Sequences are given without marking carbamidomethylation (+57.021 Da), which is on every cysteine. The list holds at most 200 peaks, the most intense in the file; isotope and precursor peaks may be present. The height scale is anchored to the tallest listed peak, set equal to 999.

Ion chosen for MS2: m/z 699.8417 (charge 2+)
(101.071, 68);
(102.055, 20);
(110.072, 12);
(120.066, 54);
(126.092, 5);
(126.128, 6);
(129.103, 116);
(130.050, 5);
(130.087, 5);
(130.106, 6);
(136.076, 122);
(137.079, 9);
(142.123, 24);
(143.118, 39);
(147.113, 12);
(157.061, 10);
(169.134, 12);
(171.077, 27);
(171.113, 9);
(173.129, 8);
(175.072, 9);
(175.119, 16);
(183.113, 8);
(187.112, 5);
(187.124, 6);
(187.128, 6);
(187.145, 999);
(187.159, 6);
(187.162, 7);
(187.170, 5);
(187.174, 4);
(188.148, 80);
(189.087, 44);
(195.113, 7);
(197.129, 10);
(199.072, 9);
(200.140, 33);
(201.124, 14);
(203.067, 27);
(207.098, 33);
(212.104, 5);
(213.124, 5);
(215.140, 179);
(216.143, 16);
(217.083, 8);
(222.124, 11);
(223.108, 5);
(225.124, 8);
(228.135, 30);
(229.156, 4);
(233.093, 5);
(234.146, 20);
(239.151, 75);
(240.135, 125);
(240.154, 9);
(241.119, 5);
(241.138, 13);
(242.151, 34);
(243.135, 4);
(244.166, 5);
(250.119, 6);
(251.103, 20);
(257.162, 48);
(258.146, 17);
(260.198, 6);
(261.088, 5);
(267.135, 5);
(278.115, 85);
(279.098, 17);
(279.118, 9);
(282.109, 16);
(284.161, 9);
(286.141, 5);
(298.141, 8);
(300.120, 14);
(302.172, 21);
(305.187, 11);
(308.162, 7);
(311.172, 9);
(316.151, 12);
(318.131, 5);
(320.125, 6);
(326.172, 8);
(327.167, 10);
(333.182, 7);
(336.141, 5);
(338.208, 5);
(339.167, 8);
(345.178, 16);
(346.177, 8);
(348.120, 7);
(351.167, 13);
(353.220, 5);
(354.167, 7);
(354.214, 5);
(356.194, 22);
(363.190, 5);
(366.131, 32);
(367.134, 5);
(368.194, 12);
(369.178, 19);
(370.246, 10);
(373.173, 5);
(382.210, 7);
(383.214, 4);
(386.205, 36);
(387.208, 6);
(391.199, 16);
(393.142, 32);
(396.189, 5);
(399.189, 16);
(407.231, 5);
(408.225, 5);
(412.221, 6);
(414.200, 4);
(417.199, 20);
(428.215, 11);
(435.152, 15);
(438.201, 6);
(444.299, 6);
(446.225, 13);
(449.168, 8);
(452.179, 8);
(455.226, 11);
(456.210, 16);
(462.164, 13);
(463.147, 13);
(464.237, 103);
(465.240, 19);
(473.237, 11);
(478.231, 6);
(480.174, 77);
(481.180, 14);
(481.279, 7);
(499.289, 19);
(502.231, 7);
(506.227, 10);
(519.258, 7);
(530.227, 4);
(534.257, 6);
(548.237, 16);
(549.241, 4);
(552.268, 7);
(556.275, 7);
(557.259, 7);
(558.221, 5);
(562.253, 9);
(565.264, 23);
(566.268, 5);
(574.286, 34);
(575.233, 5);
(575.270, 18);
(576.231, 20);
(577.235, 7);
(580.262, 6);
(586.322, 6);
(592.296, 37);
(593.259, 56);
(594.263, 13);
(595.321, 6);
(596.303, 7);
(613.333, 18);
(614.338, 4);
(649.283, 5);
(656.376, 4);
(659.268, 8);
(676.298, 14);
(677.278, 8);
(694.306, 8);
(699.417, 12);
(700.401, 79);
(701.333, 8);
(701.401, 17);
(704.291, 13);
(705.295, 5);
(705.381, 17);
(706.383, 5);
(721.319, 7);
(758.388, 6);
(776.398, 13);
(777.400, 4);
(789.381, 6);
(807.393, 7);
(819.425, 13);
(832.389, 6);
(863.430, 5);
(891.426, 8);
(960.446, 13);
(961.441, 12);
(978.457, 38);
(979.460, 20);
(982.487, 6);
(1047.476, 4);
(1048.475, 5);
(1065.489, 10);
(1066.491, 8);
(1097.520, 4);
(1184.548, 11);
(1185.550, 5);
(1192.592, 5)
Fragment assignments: 120.066 y1, 207.098 y2, 336.141 y3, 464.237 y4, 592.296 y5, 705.381 y6, 819.425 y7, 982.487 y8, 1097.520 y9, 1184.548 y10, 215.140 b2, 302.172 b3, 417.199 b4, 580.262 b5, 694.306 b6, 807.393 b7, 1192.592 b10, 102.055 y1-H2O, 189.087 y2-H2O, 318.131 y3-H2O, 446.225 y4-H2O, 574.286 y5-H2O, 575.270 y5-NH3, 197.129 b2-H2O, 284.161 b3-H2O, 399.189 b4-H2O, 562.253 b5-H2O, 676.298 b6-H2O, 677.278 b6-NH3, 789.381 b7-H2O, 187.145 a2, 552.268 a5, 173.129 int LS-CO, 175.072 int SD-CO, 183.113 int LS-H2O, 199.072 int ES-H2O, 200.140 int NI-CO, 201.124 int LS, 203.067 int SD, 217.083 int ES, 228.135 int NI, 240.135 int KE-H2O, 242.151 int IQ, 250.119 int YN-CO, 251.103 int DY-CO, 257.162 int QK, 258.146 int KE, 278.115 int YN, 279.098 int DY, 298.141 int LSD-H2O, 316.151 int LSD, 327.167 int KES-H2O, 345.178 int KES, 348.120 int SDY-H2O, 356.194 int NIQ, 366.131 int SDY, 368.194 int QKE-H2O, 370.246 int IQK, 386.205 int QKE, 391.199 int YNI, 393.142 int DYN, 473.237 int QKES, 480.174 int SDYN, 499.289 int IQKE, 506.227 int DYNI, 519.258 int YNIQ, 101.071 imm(Q), 136.076 imm(Y), 137.079 imm(Y) 13C, 216.143 b2 13C, 241.138 int KE-H2O 13C, 279.118 int YN 13C, 367.134 int SDY 13C, 387.208 int QKE 13C, 465.240 y4 13C, 481.180 int SDYN 13C, 706.383 y6 13C, 1185.550 y10 13C
Matches:
- TLSDYNIQKEST, probability 99%
PTMs: none
Chemical formula: C59H95N15O24
Cleavages seen: 10 of 11
Observed mass: 1397.669 Da

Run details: The sample comes from Homo sapiens. Fragmentation | HCD.